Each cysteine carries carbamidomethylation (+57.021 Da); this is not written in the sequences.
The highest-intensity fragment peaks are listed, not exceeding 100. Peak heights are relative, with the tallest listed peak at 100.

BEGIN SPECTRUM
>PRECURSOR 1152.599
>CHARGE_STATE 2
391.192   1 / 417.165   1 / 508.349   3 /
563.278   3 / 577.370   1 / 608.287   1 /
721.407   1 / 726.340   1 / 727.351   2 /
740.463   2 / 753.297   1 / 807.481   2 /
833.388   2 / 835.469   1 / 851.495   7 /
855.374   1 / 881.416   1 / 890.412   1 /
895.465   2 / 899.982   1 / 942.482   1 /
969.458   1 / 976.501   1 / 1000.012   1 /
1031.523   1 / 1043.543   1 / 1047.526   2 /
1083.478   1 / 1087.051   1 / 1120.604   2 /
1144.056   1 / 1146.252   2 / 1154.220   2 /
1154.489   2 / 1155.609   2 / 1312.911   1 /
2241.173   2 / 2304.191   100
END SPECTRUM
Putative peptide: IPALLNTQPM[Oxidation]LQLEYTATDR
Probability: 90%
Next best: none in contention
PTMs: oxidation on M10; Monoisotopic mass: 2303.1831 Da; Intensity explained: 77%; Bond coverage: 7 of 19; Observed mass: 2303.183 Da
Interpreted peaks: y(3) (391.192); y(5) (563.278); y(6) (726.340); y(7) (855.374); y(12)++ (727.351); y(18)++ (1047.526); b(5) (508.349); b(8) (851.495); y(14)-NH3++ (833.388); y(15)-NH3++ (890.412); y(19)-H2O++ (1087.051); precursor (2304.191)

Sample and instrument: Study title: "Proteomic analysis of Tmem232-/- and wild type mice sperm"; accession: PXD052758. Taxon: Mus musculus. Experimental condition: material: sperm from caudal epididymis; time: 8 weeks old; multiplexed genotypes: Tmem232 knockout and wild type. The digest was prepared with trypsin. The instrument in this experiment was timsTOF Pro. Where isotope peaks gave a fragment's charge, it was converted to its singly charged m/z.